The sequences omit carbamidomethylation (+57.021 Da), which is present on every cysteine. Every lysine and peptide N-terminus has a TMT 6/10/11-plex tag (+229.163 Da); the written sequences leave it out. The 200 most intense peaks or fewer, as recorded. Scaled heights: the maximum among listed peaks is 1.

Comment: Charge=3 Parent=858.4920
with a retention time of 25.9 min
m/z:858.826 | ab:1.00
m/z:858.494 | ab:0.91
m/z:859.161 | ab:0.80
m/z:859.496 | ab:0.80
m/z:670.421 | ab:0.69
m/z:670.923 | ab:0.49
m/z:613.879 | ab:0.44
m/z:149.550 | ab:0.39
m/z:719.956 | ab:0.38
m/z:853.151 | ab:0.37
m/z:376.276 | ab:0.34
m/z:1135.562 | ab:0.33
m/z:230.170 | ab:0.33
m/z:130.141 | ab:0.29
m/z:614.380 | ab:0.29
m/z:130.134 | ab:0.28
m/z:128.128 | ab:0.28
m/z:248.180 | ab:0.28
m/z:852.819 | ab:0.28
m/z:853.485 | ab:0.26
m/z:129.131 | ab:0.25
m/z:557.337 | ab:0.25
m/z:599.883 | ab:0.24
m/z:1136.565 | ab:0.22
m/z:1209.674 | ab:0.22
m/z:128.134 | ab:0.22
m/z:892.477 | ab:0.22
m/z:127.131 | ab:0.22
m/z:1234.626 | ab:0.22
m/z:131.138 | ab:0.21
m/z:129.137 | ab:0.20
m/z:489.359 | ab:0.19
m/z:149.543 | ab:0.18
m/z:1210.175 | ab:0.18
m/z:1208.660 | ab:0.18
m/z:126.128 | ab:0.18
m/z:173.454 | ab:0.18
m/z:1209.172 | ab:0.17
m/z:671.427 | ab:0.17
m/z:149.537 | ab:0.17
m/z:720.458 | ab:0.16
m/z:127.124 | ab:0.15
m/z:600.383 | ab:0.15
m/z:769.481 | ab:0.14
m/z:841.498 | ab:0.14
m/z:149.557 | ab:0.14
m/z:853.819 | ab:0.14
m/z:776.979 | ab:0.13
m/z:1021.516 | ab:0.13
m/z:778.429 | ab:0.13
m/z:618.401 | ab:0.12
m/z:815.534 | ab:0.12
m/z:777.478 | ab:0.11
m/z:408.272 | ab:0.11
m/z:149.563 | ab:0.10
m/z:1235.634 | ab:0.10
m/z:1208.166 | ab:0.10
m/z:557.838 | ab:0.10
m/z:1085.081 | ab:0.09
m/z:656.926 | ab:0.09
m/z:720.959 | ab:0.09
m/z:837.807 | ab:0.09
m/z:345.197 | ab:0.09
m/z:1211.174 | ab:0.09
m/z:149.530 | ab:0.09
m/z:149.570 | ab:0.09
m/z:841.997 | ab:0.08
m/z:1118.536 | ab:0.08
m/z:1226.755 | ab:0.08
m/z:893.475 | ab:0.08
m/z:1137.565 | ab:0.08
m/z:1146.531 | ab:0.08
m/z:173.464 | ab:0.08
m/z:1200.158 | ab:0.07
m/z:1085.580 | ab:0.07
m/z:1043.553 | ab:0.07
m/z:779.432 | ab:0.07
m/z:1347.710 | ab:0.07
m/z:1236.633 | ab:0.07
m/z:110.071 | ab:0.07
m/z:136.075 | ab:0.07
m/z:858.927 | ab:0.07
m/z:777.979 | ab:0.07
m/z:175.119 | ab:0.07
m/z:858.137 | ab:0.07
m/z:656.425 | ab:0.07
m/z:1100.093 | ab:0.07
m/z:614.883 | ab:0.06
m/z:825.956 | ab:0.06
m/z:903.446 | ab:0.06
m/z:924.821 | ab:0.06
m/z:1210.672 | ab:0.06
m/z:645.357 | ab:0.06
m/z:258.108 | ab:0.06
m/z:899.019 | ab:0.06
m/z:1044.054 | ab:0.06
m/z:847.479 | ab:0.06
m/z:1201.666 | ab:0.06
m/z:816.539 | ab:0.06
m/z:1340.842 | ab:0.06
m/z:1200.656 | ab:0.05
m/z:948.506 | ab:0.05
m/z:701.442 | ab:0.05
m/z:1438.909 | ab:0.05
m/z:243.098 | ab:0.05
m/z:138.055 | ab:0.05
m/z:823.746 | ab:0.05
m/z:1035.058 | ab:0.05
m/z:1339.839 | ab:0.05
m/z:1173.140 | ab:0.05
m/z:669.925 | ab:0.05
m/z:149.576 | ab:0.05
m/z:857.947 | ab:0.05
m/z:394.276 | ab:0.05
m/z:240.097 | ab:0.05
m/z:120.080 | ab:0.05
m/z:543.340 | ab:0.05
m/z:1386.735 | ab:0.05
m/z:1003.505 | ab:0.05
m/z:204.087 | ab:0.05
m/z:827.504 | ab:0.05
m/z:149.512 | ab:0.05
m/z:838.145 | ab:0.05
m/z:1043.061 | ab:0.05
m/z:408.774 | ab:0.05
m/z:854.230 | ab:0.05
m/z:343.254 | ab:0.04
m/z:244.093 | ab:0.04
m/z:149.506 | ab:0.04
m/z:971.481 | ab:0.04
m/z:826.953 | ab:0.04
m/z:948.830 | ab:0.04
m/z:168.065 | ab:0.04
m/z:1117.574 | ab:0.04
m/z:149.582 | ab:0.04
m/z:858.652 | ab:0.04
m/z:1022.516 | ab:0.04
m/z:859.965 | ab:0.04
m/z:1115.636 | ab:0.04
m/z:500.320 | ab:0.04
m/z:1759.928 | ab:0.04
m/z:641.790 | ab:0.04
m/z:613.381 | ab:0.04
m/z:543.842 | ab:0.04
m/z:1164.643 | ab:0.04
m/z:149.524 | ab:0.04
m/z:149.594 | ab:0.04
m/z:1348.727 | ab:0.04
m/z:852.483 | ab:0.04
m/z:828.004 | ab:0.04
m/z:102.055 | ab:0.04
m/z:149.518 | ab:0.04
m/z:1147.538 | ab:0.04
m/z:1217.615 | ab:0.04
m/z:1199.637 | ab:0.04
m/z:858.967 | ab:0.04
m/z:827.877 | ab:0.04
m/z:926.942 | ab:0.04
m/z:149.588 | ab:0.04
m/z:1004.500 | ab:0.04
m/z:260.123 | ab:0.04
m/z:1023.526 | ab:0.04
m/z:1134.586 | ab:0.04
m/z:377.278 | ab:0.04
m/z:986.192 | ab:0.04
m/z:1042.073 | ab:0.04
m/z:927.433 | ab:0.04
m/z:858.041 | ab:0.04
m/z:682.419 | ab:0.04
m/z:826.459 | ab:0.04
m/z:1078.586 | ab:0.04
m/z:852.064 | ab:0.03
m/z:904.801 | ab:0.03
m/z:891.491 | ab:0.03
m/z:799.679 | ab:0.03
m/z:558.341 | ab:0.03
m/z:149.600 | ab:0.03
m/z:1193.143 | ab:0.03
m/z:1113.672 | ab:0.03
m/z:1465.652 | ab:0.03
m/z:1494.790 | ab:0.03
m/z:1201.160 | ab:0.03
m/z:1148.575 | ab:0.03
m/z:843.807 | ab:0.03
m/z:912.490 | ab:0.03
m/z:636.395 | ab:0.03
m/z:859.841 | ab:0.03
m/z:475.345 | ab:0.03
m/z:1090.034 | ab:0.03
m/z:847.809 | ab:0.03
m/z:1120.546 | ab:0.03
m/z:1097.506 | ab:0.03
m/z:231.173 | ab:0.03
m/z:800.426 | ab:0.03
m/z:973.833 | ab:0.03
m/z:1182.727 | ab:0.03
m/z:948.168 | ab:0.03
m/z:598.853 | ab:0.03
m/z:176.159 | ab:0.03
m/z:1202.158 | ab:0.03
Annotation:
mz,ion
858.826,parent^3+ iso1
858.494,parent^3+
859.161,parent^3+ iso2
859.496,parent^3+ iso3
670.421,b8^2+
670.923,b8^2+ iso1
613.879,b7^2+
719.956,b9^2+
853.151,parent-17^3+ iso1
376.276,y1
1135.562,y7
230.170,tag ion
130.141,reporter ion
614.380,b7^2+ iso1
130.134,reporter ion
128.128,reporter ion
852.819,parent-17^3+
853.485,parent-17^3+ iso2
129.131,reporter ion
557.337,b6^2+
1136.565,y7 iso1
128.134,reporter ion
892.477,y5
127.131,reporter ion
1234.626,y8
131.138,reporter ion
129.137,reporter ion
489.359,y2
126.128,reporter ion
671.427,b8^2+ iso2
720.458,b9^2+ iso1
127.124,reporter ion
841.498,b11^2+
853.819,parent-17^3+ iso3
776.979,b10^2+
1021.516,y6
778.429,y4
618.401,y3
815.534,b3
777.478,b10^2+ iso1
408.272,b3^2+
1235.634,y8 iso1
557.838,b6^2+ iso1
720.959,b9^2+ iso2
345.197,b1
841.997,b11^2+ iso1
1118.536,y7-17
1226.755,b7
893.475,y5 iso1
1137.565,y7 iso2
779.432,y4 iso1
1347.710,y9
1236.633,y8 iso2
777.979,b10^2+ iso2
614.883,b7^2+ iso2
816.539,b3 iso1
1340.842,b8 iso1
1438.909,b9
1339.839,b8
1003.505,y6-18
1043.061,b14^2+
408.774,b3^2+ iso1
244.093,internal NE
1022.516,y6 iso1
500.320,b5^2+
852.483,parent-18^3+
102.055,immonium E
1217.615,y8-17
1004.500,y6-18 iso1
1023.526,y6 iso2
377.278,y1 iso1
558.341,b6^2+ iso2
1113.672,b6
231.173,tag ion iso1
Peptide call: DLKPSNLLVNENCELK
Probability correct: 99%
Modifications: only the fixed ones
Error: +1.5 ppm
Matched intensity: 64%
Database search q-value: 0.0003
Neutral mass: 2572.454 Da

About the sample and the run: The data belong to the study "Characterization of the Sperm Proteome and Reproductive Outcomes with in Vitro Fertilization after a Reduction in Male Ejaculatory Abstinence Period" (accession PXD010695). Source organism: Homo sapiens. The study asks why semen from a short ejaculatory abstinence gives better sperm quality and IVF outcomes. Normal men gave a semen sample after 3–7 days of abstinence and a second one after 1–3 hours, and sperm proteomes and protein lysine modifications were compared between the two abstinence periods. Conditions of this sample: material: sperm from semen; clinical group: normal. Digestion of the proteins employed trypsin. The measurements used Orbitrap Fusion as the mass spectrometer and HCD for fragmentation.